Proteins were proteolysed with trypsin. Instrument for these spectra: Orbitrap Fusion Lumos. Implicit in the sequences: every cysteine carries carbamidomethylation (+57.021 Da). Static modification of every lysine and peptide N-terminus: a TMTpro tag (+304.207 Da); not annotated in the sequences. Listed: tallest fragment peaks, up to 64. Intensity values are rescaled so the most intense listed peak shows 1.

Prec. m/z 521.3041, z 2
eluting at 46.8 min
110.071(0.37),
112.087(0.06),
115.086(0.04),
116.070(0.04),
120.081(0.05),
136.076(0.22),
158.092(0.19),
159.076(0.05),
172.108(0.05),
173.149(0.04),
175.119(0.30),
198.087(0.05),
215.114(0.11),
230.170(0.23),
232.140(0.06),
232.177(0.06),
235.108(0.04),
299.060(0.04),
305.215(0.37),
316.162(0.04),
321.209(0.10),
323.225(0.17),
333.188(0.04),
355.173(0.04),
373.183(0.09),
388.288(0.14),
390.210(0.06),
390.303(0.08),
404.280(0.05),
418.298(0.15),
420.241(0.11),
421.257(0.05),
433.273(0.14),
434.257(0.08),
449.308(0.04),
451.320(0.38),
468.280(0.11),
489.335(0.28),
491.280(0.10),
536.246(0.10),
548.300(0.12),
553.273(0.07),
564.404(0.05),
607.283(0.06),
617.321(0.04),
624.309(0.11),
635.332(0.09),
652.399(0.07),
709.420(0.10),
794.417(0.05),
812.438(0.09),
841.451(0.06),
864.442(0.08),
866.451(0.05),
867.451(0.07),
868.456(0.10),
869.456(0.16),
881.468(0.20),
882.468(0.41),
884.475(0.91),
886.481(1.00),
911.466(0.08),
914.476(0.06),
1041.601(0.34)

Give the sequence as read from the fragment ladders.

The uncharged mass of the precursor at m/z 521.3041 (2+) is 1040.594 Da.

y series | from C-terminus | start H2O + H+ (19.018):
y1 175.119: +156.101 = R
y2 232.140: +57.021 = G
y3 333.188: +101.048 = T
y4 390.210: +57.022 = G
y5 553.273: +163.063 = Y
y6 624.309: +71.036 = A
Subtract the last y ion from the whole peptide (MH+): 417.29 = L/I with the terminal +304.21

b series | from N-terminus | start H+ (1.007):
b1 418.298: +417.291 = L/I with the terminal +304.21
b2 489.335: +71.037 = A
b3 652.399: +163.064 = Y
b4 709.420: +57.021 = G
Remainder from the last b ion to MH+ minus water: 314.17 = a gap that this step does not resolve

The peptide LAYGTGR is the match, with a theoretical mass of 1040.594 Da. Caveat: nothing in these steps tells L from I.

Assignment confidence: 99%
Peaks accounted for:
305.215	cleaved tag
1041.601	precursor
175.119	y(1)
489.335	b(2)
136.076	imm Y
158.092	y(1)-NH3
418.298	b(1)
624.309	y(6)
215.114	y(2)-NH3
536.246	y(5)-NH3
709.420	b(4)
373.183	y(4)-NH3
390.303	a(1)
652.399	b(3)
553.273	y(5)
112.087	imm R-NH3
607.283	y(6)-NH3
390.210	y(4)
232.140	y(2)
316.162	y(3)-NH3
333.188	y(3)